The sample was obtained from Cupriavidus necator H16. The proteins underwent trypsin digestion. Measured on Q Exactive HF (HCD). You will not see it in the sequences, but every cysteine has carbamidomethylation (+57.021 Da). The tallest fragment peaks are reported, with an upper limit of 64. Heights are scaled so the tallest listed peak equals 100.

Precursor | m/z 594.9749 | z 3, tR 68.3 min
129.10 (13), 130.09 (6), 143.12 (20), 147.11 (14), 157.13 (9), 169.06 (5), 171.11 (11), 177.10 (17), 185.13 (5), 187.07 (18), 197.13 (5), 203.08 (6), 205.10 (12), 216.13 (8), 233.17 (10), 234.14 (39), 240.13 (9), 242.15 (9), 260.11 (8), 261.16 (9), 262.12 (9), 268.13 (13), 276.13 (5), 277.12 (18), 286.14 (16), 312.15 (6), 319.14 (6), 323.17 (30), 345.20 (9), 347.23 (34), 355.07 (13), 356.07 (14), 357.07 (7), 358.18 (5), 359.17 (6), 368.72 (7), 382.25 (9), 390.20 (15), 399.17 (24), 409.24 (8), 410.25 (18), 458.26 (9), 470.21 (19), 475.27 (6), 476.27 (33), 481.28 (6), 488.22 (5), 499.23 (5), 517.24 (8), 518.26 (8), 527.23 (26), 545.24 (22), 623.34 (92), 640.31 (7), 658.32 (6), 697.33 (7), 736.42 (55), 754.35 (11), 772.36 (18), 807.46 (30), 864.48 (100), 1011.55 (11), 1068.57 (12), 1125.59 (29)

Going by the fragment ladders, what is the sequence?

A precursor at m/z 594.9749 with charge 3+ means a neutral mass of 1781.903 Da.

y-ion ladder, read starting at the C-terminus, from H2O plus a proton (19.018):
y1 147.11: +128.09 = K
y2 234.14: +87.03 = S
y3 347.23: +113.09 = L/I
y4 476.27: +129.04 = E
y5 623.34: +147.07 = F
y6 736.42: +113.08 = L/I
y7 807.46: +71.04 = A
y8 864.48: +57.02 = G
y9 1011.55: +147.07 = F
y10 1068.57: +57.02 = G
y11 1125.59: +57.02 = G
Mass difference, last y ion to MH+: 657.32 = a gap of unknown composition

b ladder, starting at 1.007 for a proton, read from the N-terminus:
b? 187.07: +186.06 = possibly W, or A + D, or E + G
b? 286.14: +99.07 = V
b? 488.22: +202.08 = possibly A + M, or T + T
b? 545.24: +57.02 = G
b? 658.32: +113.08 = L/I
b? 772.36: +114.04 = tentatively N, or G + G

Reading, N- to C-terminus: {186.06}V{202.08}GLGGFGALFELSK (unresolved stretches are given as masses). I and L are not distinguished.

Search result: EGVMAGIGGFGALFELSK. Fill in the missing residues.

186.06: EG, 186.064 by calculation
202.08: MA, 202.078 by calculation
Whole peptide: calculated 1781.902 Da, measured 1781.903.

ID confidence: confident, 99%
Annotation:
y1+: 147.11
y2+: 234.14
y3+: 347.23
y4+: 476.27
y5+: 623.34
y6+: 736.42
y6++: 368.72
y7+: 807.46
y8+: 864.48
y9+: 1011.55
y10+: 1068.57
y11+: 1125.59
b2+: 187.07
b3+: 286.14
b5+: 488.22
b6+: 545.24
b7+: 658.32
b9+: 772.36
y1-H2O+: 129.10
y1-NH3+: 130.09
y2-H2O+: 216.13
y4-H2O+: 458.26
b2-H2O+: 169.06
b3-H2O+: 268.13
b4-H2O+: 399.17
b5-H2O+: 470.21
b6-H2O+: 527.23
b7-H2O+: 640.31
b8-H2O+: 697.33
b9-H2O+: 754.35
a6+: 517.24
int(GI-CO): 143.12
int(AL-CO): 157.13
int(GI): 171.11
int(GF-CO): 177.10
int(AL): 185.13
int(MA): 203.08
int(GF): 205.10
int(LF-CO): 233.17
int(AGI): 242.15
int(MAG): 260.11
int(LF): 261.16
int(GGF): 262.12
int(FGA): 276.13
int(FE): 277.12
int(GGFG): 319.14
int(GVMA): 359.17
int(LFE): 390.20